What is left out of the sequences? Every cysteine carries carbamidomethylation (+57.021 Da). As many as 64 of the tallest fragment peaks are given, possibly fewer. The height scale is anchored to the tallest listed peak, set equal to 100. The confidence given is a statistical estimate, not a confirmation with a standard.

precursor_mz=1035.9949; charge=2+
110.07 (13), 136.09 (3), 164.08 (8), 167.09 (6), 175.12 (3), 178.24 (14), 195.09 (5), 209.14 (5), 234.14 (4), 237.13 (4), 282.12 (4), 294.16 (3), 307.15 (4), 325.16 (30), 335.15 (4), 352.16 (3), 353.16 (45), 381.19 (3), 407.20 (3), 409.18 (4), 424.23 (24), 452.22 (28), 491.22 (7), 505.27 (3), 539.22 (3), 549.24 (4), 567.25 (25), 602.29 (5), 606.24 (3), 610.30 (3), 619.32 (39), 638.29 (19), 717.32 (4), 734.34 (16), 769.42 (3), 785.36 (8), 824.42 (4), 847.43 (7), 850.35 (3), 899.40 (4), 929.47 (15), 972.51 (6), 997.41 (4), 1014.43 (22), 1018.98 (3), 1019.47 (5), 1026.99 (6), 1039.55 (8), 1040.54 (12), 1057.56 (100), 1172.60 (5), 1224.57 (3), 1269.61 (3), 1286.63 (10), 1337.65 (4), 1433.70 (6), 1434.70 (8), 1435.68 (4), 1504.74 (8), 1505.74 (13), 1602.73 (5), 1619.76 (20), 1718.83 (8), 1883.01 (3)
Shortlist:
1. ASGHVDAFNDPLIDNRDSK, 99%
Mods: none; Molecular formula: C87H135N27O32; Calculated mass: 2069.9766 Da; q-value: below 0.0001; Protein's organism: Prevotella intermedia; Order not fixed by the main ion series: A1-H4, P11-L12, R16-D17, S18-K19
Interpreted peaks:
- y2, 234.14
- y4, 505.27
- y5, 619.32
- y6, 734.34
- y7, 847.43
- y9, 1057.56
- y10, 1172.60
- y11, 1286.63
- y12, 1433.70
- y13, 1504.74
- y14, 1619.76
- y15, 1718.83
- b4, 353.16
- b5, 452.22
- b6, 567.25
- b7, 638.29
- b8, 785.36
- b9, 899.40
- b10, 1014.43
- b12, 1224.57
- b13, 1337.65
- y5-17, 602.29
- y6-17, 717.32
- y9-18, 1039.55
- y9-17, 1040.54
- y11-17, 1269.61
- y14-17, 1602.73
- b4-18, 335.15
- b6-18, 549.24
- a4, 325.16
- a5, 424.23
- a7, 610.30
- parent-18^2, 1026.99
- internal GH-28, 167.09
- internal GH, 195.09
- internal HV-28, 209.14
- internal HV, 237.13
- internal SGH, 282.12
- internal GHV, 294.16
- internal HVD, 352.16
- internal SGHV, 381.19
- internal GHVD, 409.18
- Imm-H, 110.07
- y12 isotope, 1434.70
- y13 isotope, 1505.74

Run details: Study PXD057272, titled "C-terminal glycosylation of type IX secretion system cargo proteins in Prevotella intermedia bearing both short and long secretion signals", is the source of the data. The sample derives from Prevotella intermedia ATCC 25611 = DSM 20706. The sample: strain: ATCC 25611; medium: brain-heart infusion and tryptic soy broth with hemin, vitamin K and cysteine; time: 24 h growth. Protein digestion was performed with trypsin. Data acquired on Orbitrap Fusion Lumos.